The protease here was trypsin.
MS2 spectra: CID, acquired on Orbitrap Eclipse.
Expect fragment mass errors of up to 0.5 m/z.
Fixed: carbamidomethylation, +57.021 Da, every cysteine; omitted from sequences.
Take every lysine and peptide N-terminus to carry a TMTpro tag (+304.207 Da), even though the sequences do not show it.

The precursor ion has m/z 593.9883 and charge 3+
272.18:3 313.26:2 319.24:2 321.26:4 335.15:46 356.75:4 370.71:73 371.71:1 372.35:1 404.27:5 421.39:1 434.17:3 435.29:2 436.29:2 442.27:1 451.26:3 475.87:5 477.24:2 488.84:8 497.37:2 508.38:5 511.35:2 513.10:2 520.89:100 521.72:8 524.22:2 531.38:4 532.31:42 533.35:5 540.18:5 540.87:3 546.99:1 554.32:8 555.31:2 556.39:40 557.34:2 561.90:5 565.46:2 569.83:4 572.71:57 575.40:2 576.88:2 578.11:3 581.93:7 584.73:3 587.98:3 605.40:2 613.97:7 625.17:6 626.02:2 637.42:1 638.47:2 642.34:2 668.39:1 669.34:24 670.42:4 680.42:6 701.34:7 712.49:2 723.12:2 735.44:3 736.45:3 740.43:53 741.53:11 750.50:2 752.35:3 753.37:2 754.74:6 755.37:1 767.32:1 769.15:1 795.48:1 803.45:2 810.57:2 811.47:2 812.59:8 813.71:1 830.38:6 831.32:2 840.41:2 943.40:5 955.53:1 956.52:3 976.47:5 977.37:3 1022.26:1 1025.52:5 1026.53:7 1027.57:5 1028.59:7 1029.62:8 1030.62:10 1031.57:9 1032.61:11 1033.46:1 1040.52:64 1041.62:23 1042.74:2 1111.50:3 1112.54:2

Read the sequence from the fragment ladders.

With a charge of 3+, the precursor at m/z 593.9883 amounts to 1778.943 Da as a neutral molecule.

y series (read from the C-terminus; start 19.018, water plus a proton):
y2 272.18: +253.16 = a mass that would fit P + R
y4 497.37: +225.19 = a mass that would fit P + Q
y5 554.32: +56.95 = G
y6 701.34: +147.02 = maybe F, or M(+15.99)
y7 830.38: +129.04 = E
y8 943.40: +113.02 = L/I
y9 1040.52: +97.12 = P
y10 1111.50: +70.98 = A
Remainder from the last y ion to MH+: 668.45 = a gap, left open

From a start of one proton (1.007), the b ions read from the N-terminal end:
b1 404.27: +403.26 = V with the terminal +304.21
b2 532.31: +128.04 = Q
b3 669.34: +137.03 = H
b4 740.43: +71.09 = A

Combined: VQHAPLE{147.02}G{225.19}{253.16}. These steps give only the mass of each gap. Any L could be I.

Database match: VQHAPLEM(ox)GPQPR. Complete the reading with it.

147.02 = M(ox) (calculated 147.035)
225.19 = PQ (calculated 225.111)
253.16 = PR (calculated 253.154)
Calculated mass 1778.942 Da; observed 1778.943 Da.

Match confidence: near certain, 99%
Ion assignments: {"y9^2": 520.89, "b4^2": 370.71, "y9": 1040.52, "b4": 740.43, "b3^2": 335.15, "b2": 532.31, "y10^2": 556.39, "b3": 669.34, "y9+i": 1041.62, "b4+i": 741.53, "y5": 554.32, "y6": 701.34, "b8^2": 613.97, "y7": 830.38, "b2+i": 533.35, "b1": 404.27, "b6^2": 475.87, "y8": 943.40, "b3+i": 670.42, "y2": 272.18, "y10": 1111.50, "y4": 497.37, "y5+i": 555.31, "y7+i": 831.32, "y10+i": 1112.54}